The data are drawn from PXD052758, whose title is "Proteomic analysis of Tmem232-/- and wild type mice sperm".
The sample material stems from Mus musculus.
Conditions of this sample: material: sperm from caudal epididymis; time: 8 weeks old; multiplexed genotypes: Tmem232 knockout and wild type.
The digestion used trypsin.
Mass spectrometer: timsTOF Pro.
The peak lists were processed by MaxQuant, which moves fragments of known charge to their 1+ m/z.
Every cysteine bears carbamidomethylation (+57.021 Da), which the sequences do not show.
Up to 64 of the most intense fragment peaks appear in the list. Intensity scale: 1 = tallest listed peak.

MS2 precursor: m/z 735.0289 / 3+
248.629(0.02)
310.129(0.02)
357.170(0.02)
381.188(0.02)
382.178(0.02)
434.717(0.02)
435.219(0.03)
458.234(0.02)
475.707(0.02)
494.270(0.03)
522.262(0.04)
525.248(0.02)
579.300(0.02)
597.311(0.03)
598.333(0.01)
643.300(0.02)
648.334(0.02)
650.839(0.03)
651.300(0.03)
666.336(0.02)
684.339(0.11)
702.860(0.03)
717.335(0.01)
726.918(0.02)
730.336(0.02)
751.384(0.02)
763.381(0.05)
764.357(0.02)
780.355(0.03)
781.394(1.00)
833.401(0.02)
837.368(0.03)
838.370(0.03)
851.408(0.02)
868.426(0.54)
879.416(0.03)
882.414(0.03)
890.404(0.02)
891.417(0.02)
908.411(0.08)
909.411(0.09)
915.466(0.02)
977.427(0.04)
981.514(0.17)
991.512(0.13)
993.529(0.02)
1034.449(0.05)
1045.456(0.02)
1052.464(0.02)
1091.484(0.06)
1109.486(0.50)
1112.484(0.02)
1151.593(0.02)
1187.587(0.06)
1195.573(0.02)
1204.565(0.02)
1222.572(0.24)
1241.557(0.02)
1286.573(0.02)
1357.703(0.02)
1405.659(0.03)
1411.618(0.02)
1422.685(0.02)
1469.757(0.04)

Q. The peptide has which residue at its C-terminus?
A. Residue: arginine (R).

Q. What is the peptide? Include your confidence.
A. DVGHLEEGASGGLLSPSTPHSR
Estimated probability: 99%

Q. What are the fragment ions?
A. 382.178 is y3-NH3; 434.717 is y8^2+; 494.270 is a5; 522.262 is b5; 579.300 is y5-H2O; 597.311 is y5; 648.334 is y13^2+; 651.300 is b6; 666.336 is y6-H2O; 684.339 is y6; 763.381 is y7-H2O; 780.355 is b7; 781.394 is y7; 837.368 is b8; 851.408 is y8-NH3; 868.426 is y8; 890.404 is b9-H2O; 908.411 is b9; 909.411 is b9 isotope; 977.427 is b10-H2O; 981.514 is y9; 1034.449 is b11-H2O; 1052.464 is b11; 1091.484 is b12-H2O; 1109.486 is b12; 1204.565 is b13-H2O; 1222.572 is b13; 1422.685 is b15

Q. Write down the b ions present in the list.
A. b5, b6, b7, b8, b9, b11, b12, b13 and b15.

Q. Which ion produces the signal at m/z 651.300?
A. At m/z 651.300: b6, corresponding to the first 6 residues (DVGHLE), charge 1+.

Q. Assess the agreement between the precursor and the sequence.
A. Since the calculated m/z is 735.0295, the error works out to -0.7 ppm.